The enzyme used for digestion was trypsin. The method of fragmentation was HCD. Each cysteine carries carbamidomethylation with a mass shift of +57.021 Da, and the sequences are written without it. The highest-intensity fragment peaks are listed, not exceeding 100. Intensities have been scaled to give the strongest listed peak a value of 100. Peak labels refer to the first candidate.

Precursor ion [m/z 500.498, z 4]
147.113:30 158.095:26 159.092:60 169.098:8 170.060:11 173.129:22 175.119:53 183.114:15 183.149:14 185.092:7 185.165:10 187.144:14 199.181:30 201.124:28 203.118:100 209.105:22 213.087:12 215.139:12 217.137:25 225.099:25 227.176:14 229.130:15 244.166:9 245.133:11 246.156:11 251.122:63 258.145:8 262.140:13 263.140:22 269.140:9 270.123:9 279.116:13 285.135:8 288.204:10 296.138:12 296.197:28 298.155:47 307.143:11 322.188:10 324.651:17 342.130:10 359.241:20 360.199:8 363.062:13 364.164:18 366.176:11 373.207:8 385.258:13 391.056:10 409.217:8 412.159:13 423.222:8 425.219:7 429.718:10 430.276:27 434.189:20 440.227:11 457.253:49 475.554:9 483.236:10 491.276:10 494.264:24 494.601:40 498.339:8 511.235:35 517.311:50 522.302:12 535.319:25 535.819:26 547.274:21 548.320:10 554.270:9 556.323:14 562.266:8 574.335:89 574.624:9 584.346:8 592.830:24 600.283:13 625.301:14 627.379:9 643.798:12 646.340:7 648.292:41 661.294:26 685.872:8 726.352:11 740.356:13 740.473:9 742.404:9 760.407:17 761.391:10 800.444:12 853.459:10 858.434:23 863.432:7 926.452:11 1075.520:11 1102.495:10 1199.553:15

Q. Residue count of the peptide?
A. 17 residues in total.

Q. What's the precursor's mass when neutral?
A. With 1.00728 as the proton mass, (m/z − 1.00728) × 4 = 1997.963 Da.

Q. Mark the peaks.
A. [(251.122, "a2+"), (648.292, "y5+"), (511.235, "y4+"), (147.113, "y1+"), (858.434, "y7+"), (364.164, "y3+"), (324.651, "y5++"), (1199.553, "y10+"), (600.283, "y10++"), (279.116, "b2+"), (643.798, "y11++"), (307.143, "y2+"), (440.227, "b8-H2O++"), (926.452, "y16++"), (429.718, "y7++"), (1102.495, "y9+"), (562.266, "b10-H2O++")]

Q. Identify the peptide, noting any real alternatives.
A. FMLLAHSPDEPIHFGCK
Conf.: 0.99

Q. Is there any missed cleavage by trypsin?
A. Count: 0.

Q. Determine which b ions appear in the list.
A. b2.